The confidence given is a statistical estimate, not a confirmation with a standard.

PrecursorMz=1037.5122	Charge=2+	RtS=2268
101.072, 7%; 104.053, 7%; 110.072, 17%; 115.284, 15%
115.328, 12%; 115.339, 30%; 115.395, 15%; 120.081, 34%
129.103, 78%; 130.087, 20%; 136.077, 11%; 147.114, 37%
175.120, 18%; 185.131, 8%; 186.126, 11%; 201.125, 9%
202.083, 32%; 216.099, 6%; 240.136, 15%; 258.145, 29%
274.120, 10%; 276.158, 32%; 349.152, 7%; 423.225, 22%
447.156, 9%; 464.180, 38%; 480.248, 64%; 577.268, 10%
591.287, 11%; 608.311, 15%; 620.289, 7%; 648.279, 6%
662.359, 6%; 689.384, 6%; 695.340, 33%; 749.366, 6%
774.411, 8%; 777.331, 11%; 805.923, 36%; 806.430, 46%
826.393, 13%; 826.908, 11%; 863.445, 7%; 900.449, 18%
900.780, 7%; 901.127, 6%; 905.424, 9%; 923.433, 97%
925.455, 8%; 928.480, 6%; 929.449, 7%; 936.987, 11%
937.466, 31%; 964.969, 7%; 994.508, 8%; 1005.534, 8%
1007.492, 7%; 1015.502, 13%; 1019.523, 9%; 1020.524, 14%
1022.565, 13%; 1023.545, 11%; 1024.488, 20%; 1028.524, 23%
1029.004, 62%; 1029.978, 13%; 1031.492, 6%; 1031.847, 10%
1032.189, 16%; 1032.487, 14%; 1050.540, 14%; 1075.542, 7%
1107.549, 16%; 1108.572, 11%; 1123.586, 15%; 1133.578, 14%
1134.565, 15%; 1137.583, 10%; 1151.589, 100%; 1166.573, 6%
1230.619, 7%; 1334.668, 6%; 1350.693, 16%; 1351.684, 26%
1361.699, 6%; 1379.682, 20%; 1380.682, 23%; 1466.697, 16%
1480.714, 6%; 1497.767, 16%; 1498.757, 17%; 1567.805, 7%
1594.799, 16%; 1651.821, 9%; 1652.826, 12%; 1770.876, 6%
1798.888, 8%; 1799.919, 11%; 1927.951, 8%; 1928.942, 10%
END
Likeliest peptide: SNFDIFGRLTPMSQGFEK
P(correct): 0.99
Lower-ranked matches: none in contention
Molecular formula: C93H140N24O28S
Monoisotopic mass: 2072.9990 Da
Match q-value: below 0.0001
Protein's organism: Nitratidesulfovibrio vulgaris
Observed mass: 2073.010 Da
What each peak is:
mz,ion
101.072,immonium Q
104.053,immonium M
120.081,immonium F
129.103,y1-H2O
130.087,y1-NH3
147.114,y1
202.083,b2
216.099,internal SQ
258.145,y2-H2O
276.158,y2
349.152,b3
423.225,y3
447.156,b4-NH3
464.180,b4
480.248,y4
577.268,b5
591.287,y5-NH3
608.311,y5
695.340,y6
749.366,y13²⁺
805.923,y14²⁺
806.430,y14²⁺ isotope
826.393,b15²⁺
863.445,y15²⁺
905.424,y8-H2O
923.433,y8
928.480,y16-NH3²⁺
936.987,y16²⁺
937.466,b8
1024.488,y9
1028.524,prec-H2O²⁺
1029.004,prec-NH3²⁺
1050.540,b9
1133.578,b10-H2O
1134.565,b10-NH3
1137.583,y10
1151.589,b10
1230.619,b11-H2O
1350.693,y12
1351.684,a12
1361.699,b12-H2O
1379.682,b12
1380.682,b12 isotope
1466.697,b13
1480.714,y13-NH3
1497.767,y13
1594.799,b14
1651.821,b15
1652.826,b15 isotope
1770.876,a16
1798.888,b16
1927.951,b17
1928.942,b17 isotope

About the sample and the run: Organisms in this study: Nitratidesulfovibrio vulgaris str. Hildenborough and Methanococcus maripaludis S2. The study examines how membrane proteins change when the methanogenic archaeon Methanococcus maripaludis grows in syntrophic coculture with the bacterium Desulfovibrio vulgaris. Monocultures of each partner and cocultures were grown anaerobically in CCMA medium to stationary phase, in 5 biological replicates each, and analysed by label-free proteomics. Recorded for this sample: material: whole cells; medium: CCMA medium, anaerobic, 37 °C; time: stationary phase. Protein cleavage by trypsin. Precursors were fragmented using HCD; instrument: Orbitrap Exploris 480.